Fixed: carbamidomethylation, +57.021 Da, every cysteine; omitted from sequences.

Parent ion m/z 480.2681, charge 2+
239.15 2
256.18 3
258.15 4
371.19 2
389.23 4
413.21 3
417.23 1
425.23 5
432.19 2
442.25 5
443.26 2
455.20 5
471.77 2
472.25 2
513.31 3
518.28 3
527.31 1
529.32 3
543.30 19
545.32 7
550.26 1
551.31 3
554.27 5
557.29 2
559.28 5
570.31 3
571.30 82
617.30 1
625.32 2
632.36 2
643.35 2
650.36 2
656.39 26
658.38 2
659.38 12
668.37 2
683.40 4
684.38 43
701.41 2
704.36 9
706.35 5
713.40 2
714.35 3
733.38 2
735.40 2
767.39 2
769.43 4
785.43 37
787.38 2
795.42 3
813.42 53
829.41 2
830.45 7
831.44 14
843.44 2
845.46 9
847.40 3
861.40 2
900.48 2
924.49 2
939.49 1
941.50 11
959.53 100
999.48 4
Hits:
1) VRWELEK | 95%
Elemental formula: C44H70N12O12
Precursor error: -2.0 ppm
Cleavages seen: 5 of 6
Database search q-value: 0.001
Protein match: Neurabin-1 (Ppp1r9a, H3BJD6)
Residues: 710-716
Annotation:
239.15  b2-NH3
256.18  b2
258.15  y2-H2O
389.23  y3
425.23  b3-NH3
442.25  b3
518.28  y4
543.30  a4
554.27  b4-NH3
571.30  b4
656.39  a5
684.38  b5
704.36  y5
785.43  a6
795.42  b6-H2O
813.42  b6
843.44  y6-NH3
959.53  p

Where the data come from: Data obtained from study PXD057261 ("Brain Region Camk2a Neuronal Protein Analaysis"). The sample was taken from Mus musculus. Recorded for this sample: extract: BONCAT-labelled protein enrichment (DBCO beads). The proteins were cleaved with trypsin. Recorded on timsTOF Pro.